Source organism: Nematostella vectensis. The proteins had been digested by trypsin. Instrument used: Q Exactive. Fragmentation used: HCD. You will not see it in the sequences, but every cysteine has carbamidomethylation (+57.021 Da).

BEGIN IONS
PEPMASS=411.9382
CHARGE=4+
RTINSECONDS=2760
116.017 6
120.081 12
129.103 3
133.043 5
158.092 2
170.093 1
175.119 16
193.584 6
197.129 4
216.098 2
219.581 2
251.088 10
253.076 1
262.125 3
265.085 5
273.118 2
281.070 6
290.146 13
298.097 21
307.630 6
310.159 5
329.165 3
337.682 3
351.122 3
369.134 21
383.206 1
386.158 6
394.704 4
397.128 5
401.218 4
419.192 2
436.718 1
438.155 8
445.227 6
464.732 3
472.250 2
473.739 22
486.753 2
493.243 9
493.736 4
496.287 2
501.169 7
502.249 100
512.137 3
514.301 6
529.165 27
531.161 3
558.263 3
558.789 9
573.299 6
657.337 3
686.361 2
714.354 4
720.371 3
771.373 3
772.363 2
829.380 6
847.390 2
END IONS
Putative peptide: CHACIGGTNVREDR
Chance of being right: 0.99
Modifications: only the fixed ones | Monoisotopic mass: 1643.7257 Da | Precursor mass error: -1.2 ppm | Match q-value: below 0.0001 | Taxon: Nematostella vectensis | Observed mass: 1643.724 Da
Fragment matches:
m/z 133.043: a1
m/z 158.092: y1-NH3
m/z 175.119: y1
m/z 216.098: int. TN
m/z 265.085: b4++
m/z 273.118: y2-NH3
m/z 290.146: y2
m/z 298.097: b2
m/z 337.682: y5++
m/z 351.122: b3-H2O
m/z 369.134: b3
m/z 394.704: y6++
m/z 419.192: y3
m/z 436.718: y7-NH3++
m/z 445.227: y7++
m/z 464.732: y8-H2O++
m/z 473.739: y8++
m/z 493.243: y9-H2O++
m/z 493.736: y9-NH3++
m/z 501.169: a4
m/z 502.249: y9++
m/z 529.165: b4
m/z 558.263: y4-NH3
m/z 558.789: y10++
m/z 657.337: y5-NH3
m/z 771.373: y6-NH3